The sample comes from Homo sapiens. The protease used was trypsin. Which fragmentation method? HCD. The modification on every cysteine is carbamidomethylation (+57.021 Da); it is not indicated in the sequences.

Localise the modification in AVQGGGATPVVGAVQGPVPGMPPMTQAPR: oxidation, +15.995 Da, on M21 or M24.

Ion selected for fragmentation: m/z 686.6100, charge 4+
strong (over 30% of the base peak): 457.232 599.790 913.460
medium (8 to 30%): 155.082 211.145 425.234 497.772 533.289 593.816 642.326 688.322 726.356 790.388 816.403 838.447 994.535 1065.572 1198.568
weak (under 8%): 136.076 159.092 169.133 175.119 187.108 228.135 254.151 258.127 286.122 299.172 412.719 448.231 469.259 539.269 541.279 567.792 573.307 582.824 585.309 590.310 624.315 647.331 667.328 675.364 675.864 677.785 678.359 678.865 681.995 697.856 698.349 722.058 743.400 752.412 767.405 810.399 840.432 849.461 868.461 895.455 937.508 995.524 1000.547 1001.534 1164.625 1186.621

A modification at M24 accounts for y8 2+ at 457.232, y7 at 816.403 and y8 at 913.460, whereas one at M21 does not. The site is M24, and the peptide is written AVQGGGATPVVGAVQGPVPGMPPM[Oxidation]TQAPR.

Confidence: 99%
Fragment matches: 155.082 -> internal-GP, 175.119 -> y1, 228.135 -> internal-VQ, 254.151 -> internal-GPV, 286.122 -> internal-PGM, 299.172 -> b3, 425.234 -> y8-CH4SO 2+, 448.231 -> y8-H2O 2+, 457.232 -> y8 2+, 541.279 -> b7, 567.792 -> y11-CH4SO 2+, 599.790 -> y11 2+, 624.315 -> b8-H2O, 642.326 -> b8, 697.856 -> y13 2+, 726.356 -> y14 2+, 790.388 -> y15 2+, 816.403 -> y7, 838.447 -> b10, 849.461 -> y8-CH4SO, 895.455 -> y8-H2O, 913.460 -> y8, 937.508 -> b11, 994.535 -> b12, 1065.572 -> b13, 1164.625 -> b14, 1198.568 -> y11